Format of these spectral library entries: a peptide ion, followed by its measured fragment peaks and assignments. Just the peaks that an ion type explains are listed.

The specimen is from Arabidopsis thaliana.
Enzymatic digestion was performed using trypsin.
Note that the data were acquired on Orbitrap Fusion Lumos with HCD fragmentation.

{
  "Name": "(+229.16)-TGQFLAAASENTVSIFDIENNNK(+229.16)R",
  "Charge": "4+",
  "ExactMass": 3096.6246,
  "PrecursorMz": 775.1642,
  "ms2": [[120.081,46.9,"F immonium"],[143.082,3.9,"int AA"],[173.128,5.1,"int TV-28"],[175.119,8.0,"y(1)"],[198.087,4.1,"int NT-18"],[201.124,5.2,"int TV"],[216.098,10.5,"int NT"],[217.082,6.5,"int SE"],[230.171,19.0,"intact tag"],[432.172,5.2,"int SENT"],[437.758,9.4,"y(5)(2+)"],[516.300,38.6,"b(3)"],[558.822,33.8,"y(7)(2+)"],[616.333,8.7,"y(8)(2+)"],[635.373,8.3,"a(4)"],[646.418,3.9,"y(3)"],[663.368,100.0,"b(4)"],[689.870,31.2,"y(9)(2+)"],[746.412,20.0,"y(10)(2+)"],[789.928,100.0,"y(11)(2+)"],[819.494,5.1,"a(6)"],[830.952,4.1,"y(12)-17(2+)"],[831.449,5.5,"y(12)-17(2+) 13C"],[839.462,50.9,"y(12)(2+)"],[847.490,55.2,"b(6)"],[874.506,5.0,"y(5)"],[880.977,6.0,"y(13)-18(2+)"],[889.987,25.5,"y(13)(2+)"],[918.526,45.0,"b(7)"],[938.002,7.1,"y(14)-18(2+)"],[938.497,16.1,"y(14)-17(2+)"],[947.009,32.4,"y(14)(2+)"],[989.564,15.6,"b(8)"],[1002.529,8.0,"y(15)-18(2+)"],[1011.527,9.1,"y(15)(2+)"],[1012.033,14.2,"y(15)(2+) 13C"],[1046.037,5.7,"y(16)-18(2+)"],[1046.536,13.6,"y(16)-17(2+)"],[1055.044,24.9,"y(16)(2+)"],[1058.589,4.1,"b(9)-18"],[1076.593,7.9,"b(9)"],[1081.561,3.9,"y(17)-18(2+)"],[1082.055,7.5,"y(17)-17(2+)"],[1090.566,9.5,"y(17)(2+)"],[1116.633,7.5,"y(7)"],[1117.560,4.6,"y(18)-17(2+)"],[1126.082,6.0,"y(18)(2+)"],[1161.606,11.7,"y(19)(2+)"],[1205.636,7.8,"b(10)"],[1231.661,7.5,"y(8)"],[1361.697,6.1,"y(9)-17"],[1378.730,10.8,"y(9)"],[1403.710,3.8,"b(12)-17"],[1578.848,10.5,"y(11)"]]
}
Match confidence: near certain

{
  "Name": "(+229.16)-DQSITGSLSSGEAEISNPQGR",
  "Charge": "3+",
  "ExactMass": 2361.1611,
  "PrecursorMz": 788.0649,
  "ms2": [[145.061,5.4,"int GS"],[159.076,4.6,"int TG"],[175.119,13.9,"y(1)"],[187.071,10.2,"int GE"],[201.087,10.5,"int EA"],[201.123,5.7,"int SI"],[226.118,7.9,"int PQ"],[228.098,10.8,"int TGS-18"],[230.170,32.4,"intact tag"],[232.140,9.9,"y(2)"],[246.109,5.2,"int TGS"],[258.109,6.1,"int GEA"],[274.103,9.8,"int SGE"],[345.198,7.6,"b(1)"],[361.136,5.5,"int SSGE"],[440.226,15.4,"y(4)-17"],[450.736,17.0,"y(8)(2+)"],[457.252,65.6,"y(4)"],[473.256,7.0,"b(2)"],[542.280,7.2,"b(3)-18"],[554.269,5.7,"y(5)-17"],[560.290,28.8,"b(3)"],[571.295,35.7,"y(5)"],[645.377,11.5,"a(4)"],[655.361,6.3,"b(4)-18"],[658.328,82.8,"y(6)"],[673.373,64.4,"b(4)"],[754.387,4.5,"y(7)-17"],[771.411,61.1,"y(7)"],[774.420,36.1,"b(5)"],[813.432,4.8,"b(6)-18"],[831.443,31.2,"b(6)"],[882.446,4.6,"y(8)-18"],[890.480,9.6,"a(7)"],[900.459,100.0,"y(8)"],[918.473,72.5,"b(7)"],[971.491,47.4,"y(9)"],[1003.562,8.0,"a(8)"],[1013.548,18.4,"b(8)-18"],[1031.558,33.3,"b(8)"],[1118.590,25.7,"b(9)"],[1139.539,4.5,"y(11)-18"],[1157.555,31.5,"y(11)"],[1187.609,5.8,"b(10)-18"],[1244.591,20.6,"y(12)"],[1262.639,6.0,"b(11)"],[1331.617,25.6,"y(13)"],[1391.685,7.6,"b(12)"]]
}
Match confidence: near certain